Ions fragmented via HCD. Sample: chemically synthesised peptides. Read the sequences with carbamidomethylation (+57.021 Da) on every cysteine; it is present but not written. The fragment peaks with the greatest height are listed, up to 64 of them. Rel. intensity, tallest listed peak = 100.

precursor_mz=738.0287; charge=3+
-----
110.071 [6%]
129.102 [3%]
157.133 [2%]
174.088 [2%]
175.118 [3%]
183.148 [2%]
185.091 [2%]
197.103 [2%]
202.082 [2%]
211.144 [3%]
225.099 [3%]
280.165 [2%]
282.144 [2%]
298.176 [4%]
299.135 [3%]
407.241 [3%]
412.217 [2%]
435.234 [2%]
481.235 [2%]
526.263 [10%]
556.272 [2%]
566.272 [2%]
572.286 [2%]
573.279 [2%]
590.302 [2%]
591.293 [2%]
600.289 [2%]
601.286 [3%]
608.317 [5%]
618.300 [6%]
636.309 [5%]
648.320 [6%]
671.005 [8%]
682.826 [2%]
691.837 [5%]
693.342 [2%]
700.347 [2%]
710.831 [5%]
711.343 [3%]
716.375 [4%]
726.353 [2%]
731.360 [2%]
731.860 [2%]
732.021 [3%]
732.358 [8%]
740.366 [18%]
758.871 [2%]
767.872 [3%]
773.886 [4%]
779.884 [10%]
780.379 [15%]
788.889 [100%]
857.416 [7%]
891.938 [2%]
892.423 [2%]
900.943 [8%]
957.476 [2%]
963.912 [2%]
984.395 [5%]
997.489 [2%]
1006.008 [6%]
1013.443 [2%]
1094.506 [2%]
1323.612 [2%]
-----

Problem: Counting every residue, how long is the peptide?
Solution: A total of 21 residues.

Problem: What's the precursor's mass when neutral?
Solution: 2211.064 Da. Working: subtract the proton mass 1.00728 from the m/z, then multiply by 3.

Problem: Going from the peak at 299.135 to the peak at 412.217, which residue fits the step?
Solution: The distance between the peaks is 113.082, which fits the residue mass of leucine or isoleucine (L/I), 113.084.

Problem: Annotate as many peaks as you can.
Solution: 175.12 (y1 +R), 556.27 (y10++), 648.32 (y12++ +PS), 691.84 (y13++ +S), 740.37 (y14++ +P), 788.89 (y15++ +P), 857.42 (y16++ +H), 900.94 (y17++ +S), 957.48 (y18++ +I), 1006.01 (y19++ +P), 671.01 (y19+++), 202.08 (b2 +NS), 299.14 (b3 +P), 412.22 (b4 +I), 636.31 (b6 +SH), 682.83 (y13-H2O++), 731.36 (y14-H2O++), 779.88 (y15-H2O++), 780.38 (y15-NH3++), 891.94 (y17-H2O++), 892.42 (y17-NH3++), 481.24 (b5-H2O), 618.30 (b6-H2O), 174.09 (a2), 608.32 (a6), 732.02 (parent-H2O+++), 732.36 (parent-NH3+++), 183.15 (internal PI-CO), 185.09 (internal SP), 197.10 (internal SH-CO), 211.14 (internal PI), 225.10 (internal SH), 280.17 (internal SPI-H2O), 282.14 (internal PPS), 298.18 (internal SPI), 435.23 (internal PISH), 110.07 (Imm-H), 731.86 (y14-H2O++ M+1)

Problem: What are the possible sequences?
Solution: NSPISHPPSPSPSAYSSRTSR (confidence 0.99)